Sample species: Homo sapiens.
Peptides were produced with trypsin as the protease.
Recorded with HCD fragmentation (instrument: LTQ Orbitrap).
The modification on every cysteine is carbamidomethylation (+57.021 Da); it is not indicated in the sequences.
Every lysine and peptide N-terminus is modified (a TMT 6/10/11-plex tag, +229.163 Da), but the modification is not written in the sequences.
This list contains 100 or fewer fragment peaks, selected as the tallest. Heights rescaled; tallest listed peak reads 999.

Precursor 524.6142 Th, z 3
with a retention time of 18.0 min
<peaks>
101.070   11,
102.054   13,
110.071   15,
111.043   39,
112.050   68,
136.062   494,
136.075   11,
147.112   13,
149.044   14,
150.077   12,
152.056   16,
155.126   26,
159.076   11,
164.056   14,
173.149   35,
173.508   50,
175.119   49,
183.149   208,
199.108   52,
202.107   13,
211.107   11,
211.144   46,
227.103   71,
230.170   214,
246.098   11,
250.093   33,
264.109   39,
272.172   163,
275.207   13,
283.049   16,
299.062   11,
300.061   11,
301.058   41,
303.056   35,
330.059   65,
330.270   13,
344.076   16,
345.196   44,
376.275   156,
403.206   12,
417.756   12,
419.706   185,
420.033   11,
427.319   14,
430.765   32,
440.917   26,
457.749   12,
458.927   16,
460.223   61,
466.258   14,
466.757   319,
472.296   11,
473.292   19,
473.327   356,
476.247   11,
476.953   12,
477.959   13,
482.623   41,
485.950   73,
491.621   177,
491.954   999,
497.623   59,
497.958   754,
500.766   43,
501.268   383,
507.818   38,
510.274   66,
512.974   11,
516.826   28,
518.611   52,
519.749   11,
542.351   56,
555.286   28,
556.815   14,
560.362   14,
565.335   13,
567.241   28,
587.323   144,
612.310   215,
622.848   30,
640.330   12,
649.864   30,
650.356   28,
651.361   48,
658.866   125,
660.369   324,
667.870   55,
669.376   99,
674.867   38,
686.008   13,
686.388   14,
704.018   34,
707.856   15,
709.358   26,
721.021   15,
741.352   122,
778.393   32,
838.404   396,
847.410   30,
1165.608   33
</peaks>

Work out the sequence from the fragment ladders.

Since the precursor at m/z 524.6142 has charge 3+, its neutral mass is 1570.821 Da.

Take water plus a proton (19.018) as the start and read the y series from the C-terminus:
y1 376.275: +357.257 = K(+229.16)
y2 473.327: +97.052 = P
y3 640.330: +167.003 = S(+79.97)
MH+ - last y ion: 931.50 = a gap (residues unknown)

b series, read from the N-terminus, starting from a proton (1.007):
b1 345.196: +344.189 = D with the terminal +229.16
b2 460.223: +115.027 = D

Joining the ladders at b 460.223 and y 640.330: 472.28 = a mass that would fit D + K(+229.16)

Together the steps give DD[472.28]S[Phospho]PK, with each open stretch written as its mass.

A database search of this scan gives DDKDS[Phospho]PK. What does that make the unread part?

K[TMT6plex]D weighs 472.285, for the gap of 472.28.
Its calculated mass is 1570.821 Da, and the precursor gives 1570.821.

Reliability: confident, 99%
Matched peaks:
230.17,tag ion
345.20,b1
376.28,y1
457.75,b4-H2O 2+
460.22,b2
466.76,b4 2+
473.33,y2
491.95,p-H3PO4 3+
501.27,b5-H3PO4 2+
507.82,y5-H3PO4 2+
518.61,p-H2O 3+
542.35,y3-H3PO4
565.34,y6-H3PO4 2+
640.33,y3